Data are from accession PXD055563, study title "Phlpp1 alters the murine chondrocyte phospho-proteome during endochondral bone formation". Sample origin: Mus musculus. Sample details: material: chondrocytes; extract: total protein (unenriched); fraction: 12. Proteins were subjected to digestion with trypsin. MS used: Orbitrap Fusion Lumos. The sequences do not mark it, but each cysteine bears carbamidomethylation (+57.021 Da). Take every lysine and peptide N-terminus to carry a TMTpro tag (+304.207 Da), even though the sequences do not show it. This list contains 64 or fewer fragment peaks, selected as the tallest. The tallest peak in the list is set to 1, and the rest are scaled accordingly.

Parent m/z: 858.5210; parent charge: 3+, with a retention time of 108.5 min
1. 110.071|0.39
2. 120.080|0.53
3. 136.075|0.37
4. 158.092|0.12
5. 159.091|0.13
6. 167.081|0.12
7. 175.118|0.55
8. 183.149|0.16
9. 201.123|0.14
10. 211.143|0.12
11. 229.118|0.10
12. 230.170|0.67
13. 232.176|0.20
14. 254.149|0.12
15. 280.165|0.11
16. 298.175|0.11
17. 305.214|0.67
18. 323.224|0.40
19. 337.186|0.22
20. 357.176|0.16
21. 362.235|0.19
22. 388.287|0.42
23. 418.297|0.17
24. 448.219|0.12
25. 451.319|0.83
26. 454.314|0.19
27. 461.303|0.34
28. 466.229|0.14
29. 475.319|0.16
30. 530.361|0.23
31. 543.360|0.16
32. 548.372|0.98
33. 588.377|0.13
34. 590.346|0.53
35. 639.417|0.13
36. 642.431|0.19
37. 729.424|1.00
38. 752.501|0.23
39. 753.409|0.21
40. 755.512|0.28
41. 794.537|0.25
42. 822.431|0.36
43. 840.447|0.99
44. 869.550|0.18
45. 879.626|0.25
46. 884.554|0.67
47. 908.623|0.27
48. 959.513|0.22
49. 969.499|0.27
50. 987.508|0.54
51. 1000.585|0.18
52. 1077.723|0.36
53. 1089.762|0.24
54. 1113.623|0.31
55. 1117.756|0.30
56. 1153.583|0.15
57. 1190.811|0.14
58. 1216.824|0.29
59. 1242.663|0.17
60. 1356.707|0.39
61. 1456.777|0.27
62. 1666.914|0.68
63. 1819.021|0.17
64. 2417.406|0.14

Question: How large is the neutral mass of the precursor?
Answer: Using (m/z − 1.00728) × 3, the mass is 2572.541 Da.

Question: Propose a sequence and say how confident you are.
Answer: GIDYSFPSLVLPKPK
Estimated probability: 99%
Close rivals: nothing close

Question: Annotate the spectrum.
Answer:
120.080  imm(F)
136.075  imm(Y)
280.165  PSL-H2O internal
298.175  PSL internal
305.214  whole tag
362.235  b1
451.319  y1
475.319  b2
530.361  y2-H2O
548.372  y2
590.346  b3
753.409  b4
822.431  b5-H2O
840.447  b5
959.513  a6
969.499  b6-H2O
987.508  b6
1077.723  y4
1153.583  b8-H2O
1190.811  y5